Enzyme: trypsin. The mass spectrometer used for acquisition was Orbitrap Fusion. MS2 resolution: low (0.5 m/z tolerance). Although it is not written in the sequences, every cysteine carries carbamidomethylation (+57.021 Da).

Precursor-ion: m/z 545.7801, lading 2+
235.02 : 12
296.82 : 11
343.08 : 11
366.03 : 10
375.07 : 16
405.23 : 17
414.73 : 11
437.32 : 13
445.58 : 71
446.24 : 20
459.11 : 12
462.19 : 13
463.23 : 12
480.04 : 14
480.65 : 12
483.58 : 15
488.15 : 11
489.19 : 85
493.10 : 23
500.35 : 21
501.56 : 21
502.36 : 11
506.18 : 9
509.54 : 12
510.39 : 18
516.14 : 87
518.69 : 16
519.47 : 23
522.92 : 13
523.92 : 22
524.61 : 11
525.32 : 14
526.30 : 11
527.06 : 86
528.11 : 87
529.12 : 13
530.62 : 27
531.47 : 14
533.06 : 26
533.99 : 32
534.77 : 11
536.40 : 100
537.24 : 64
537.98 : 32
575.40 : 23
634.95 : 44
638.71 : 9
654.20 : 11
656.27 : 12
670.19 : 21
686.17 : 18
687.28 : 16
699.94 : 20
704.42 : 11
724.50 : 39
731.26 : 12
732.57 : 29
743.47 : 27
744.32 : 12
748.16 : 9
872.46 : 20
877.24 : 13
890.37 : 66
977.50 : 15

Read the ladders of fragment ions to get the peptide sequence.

The precursor m/z of 545.7801 at charge 2+ translates to a neutral mass of 1089.546 Da.

Starting from water plus a proton (19.018), the y series reads from the C-terminus:
y 516.14: +497.12 = unidentified residues
y 686.17: +170.03 = a gap, perhaps A + V, or G + L/I
y 743.47: +57.30 = G
y 890.37: +146.90 = F
y 977.50: +87.13 = S
MH+ minus the last y ion: 113.05 = L/I

Reading from the N-terminal end, the b series starts at a proton (1.007):
b 405.23: +404.22 = unidentified residues
b 462.19: +56.96 = G
b 575.40: +113.21 = L/I
Final b -> MH+ less water: 497.14 = unidentified residues

Sequence with mass gaps: LSFGGL<497.12>. L = Leu or Ile.

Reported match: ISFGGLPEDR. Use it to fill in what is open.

PEDR weighs 497.223, for the gap of 497.12.
Total: 1089.545 Da calculated, 1089.546 Da from the precursor.

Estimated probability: 0.99
Marked peaks:
* 516.14 = y4
* 686.17 = y6
* 743.47 = y7
* 890.37 = y8
* 445.58 = y8++
* 977.50 = y9
* 489.19 = y9++
* 405.23 = b4
* 462.19 = b5
* 575.40 = b6
* 872.46 = y8-H2O
* 536.40 = p-H2O++
* 744.32 = y7 iso1